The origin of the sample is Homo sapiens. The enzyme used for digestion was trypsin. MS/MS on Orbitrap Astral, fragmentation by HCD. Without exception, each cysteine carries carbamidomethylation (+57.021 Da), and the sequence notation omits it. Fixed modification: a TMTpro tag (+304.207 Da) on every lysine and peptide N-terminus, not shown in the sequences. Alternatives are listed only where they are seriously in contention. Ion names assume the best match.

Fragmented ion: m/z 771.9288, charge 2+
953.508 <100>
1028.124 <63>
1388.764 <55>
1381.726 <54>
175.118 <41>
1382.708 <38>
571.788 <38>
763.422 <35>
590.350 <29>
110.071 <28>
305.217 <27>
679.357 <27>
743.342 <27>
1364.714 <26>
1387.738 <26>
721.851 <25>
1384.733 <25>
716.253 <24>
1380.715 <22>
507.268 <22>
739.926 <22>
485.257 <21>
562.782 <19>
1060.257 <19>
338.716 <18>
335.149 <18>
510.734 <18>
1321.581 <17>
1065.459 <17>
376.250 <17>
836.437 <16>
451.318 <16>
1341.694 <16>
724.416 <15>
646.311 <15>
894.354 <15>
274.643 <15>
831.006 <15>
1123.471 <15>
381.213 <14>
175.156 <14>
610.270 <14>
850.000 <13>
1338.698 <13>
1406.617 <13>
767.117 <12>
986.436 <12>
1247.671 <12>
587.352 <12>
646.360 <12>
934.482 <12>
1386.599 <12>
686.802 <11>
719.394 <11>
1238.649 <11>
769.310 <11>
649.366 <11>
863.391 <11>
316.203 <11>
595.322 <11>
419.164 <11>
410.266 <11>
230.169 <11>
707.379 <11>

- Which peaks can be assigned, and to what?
  175.118 y1 +R, 587.352 y5, 724.416 y6 +H, 953.508 y8 +TQ, 376.250 b1 +A, 590.350 b3 +VD, 507.268 b7^2, 571.788 b8^2 +E, 707.379 y6-17, 562.782 b8-18^2, 1238.649 b9-17, 763.422 parent-17^2, 110.071 immonium H

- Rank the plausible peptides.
  AVDTQHGEILR
How sure: 99%
Lower-ranked matches: -

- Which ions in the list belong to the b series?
  b1, b3, b7 and b8.

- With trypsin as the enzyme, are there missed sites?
  None.